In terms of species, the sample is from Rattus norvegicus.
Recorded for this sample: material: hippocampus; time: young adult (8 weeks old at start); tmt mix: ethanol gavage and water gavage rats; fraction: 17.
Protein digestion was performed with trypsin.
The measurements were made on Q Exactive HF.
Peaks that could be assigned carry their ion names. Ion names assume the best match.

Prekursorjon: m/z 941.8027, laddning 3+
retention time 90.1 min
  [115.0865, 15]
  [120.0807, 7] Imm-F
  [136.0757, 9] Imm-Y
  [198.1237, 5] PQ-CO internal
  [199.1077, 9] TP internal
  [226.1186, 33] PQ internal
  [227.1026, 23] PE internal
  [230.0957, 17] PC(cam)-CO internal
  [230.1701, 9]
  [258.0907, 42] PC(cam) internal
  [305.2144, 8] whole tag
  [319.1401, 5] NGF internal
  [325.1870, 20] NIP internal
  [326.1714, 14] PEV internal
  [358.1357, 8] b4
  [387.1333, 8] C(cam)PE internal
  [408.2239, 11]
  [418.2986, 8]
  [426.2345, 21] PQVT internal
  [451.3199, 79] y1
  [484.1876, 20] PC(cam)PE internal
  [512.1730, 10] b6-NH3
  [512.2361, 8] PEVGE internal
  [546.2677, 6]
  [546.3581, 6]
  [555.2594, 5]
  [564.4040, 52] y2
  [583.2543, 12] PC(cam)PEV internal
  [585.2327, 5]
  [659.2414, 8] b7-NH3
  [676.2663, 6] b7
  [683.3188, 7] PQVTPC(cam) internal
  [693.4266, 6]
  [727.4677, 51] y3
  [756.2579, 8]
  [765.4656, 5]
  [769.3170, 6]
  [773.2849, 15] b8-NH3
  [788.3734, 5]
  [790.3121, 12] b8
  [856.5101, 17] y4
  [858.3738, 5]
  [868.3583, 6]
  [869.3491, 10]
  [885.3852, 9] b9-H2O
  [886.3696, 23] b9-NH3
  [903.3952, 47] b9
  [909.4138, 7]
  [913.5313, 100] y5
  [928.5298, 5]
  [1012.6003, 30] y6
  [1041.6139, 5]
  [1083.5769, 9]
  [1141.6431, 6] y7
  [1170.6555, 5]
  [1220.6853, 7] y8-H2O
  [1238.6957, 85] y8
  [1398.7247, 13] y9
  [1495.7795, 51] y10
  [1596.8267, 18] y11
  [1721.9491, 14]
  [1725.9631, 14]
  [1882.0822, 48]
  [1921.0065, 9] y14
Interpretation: DGGQNGFNIPQVTPC(cam)PEVGEYLK(tmtpro), 99%
PTMs: carbamidomethylation on C15 and a TMTpro tag on K23
Molecular formula: C118[13C]7H192N30[15N]2O40S
Precursor mass error: -0.3 ppm
Bond coverage: 15 of 22
Source protein: Ubiquitin carboxyl-terminal hydrolase CYLD (Cyld, Q66H62)
Protein positions: 892-914
Organism: Rattus norvegicus
Measured neutral mass: 2822.386 Da